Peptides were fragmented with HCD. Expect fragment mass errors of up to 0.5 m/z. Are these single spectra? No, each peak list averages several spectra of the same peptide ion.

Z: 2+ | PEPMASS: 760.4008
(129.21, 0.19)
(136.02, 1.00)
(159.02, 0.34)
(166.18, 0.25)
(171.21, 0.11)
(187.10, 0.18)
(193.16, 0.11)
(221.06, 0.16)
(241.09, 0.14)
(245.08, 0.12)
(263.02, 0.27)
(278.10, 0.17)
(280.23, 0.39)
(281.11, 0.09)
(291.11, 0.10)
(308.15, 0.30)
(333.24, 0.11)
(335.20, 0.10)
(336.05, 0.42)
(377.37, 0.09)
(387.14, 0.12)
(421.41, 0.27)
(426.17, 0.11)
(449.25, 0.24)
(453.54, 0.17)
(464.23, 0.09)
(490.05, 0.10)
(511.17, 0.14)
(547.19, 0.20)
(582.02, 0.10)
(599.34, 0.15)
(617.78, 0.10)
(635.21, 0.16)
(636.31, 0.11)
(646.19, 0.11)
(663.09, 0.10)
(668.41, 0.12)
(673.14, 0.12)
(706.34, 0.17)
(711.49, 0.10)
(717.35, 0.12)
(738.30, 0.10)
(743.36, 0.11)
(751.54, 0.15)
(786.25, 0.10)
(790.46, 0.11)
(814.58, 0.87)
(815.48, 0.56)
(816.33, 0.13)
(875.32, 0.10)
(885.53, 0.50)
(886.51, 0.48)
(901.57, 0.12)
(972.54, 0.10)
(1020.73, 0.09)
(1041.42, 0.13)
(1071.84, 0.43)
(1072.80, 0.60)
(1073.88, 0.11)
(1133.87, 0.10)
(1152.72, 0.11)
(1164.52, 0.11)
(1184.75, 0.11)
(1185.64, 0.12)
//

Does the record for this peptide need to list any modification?
None.

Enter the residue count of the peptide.
Residues: 13.

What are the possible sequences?
DGYLWAPGLTLWK
Confidence: high, 99%

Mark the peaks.
333.24 is y_2; 547.19 is y_4; 717.35 is y_6; 814.58 is y_7; 885.53 is y_8; 1071.84 is y_9; 1184.75 is y_10; 336.05 is b_3; 449.25 is b_4; 635.21 is b_5; 706.34 is b_6; 129.21 is y_1-18; 308.15 is a_3; 751.54 is precursor-18^2; 136.02 is immonium Y; 159.02 is immonium W; 815.48 is y_7 isotope

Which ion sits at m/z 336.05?
The ion observed at m/z 336.05 is b_3. It represents the first 3 residues (DGY), charge 1+.

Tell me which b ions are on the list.
b3, b4, b5 and b6.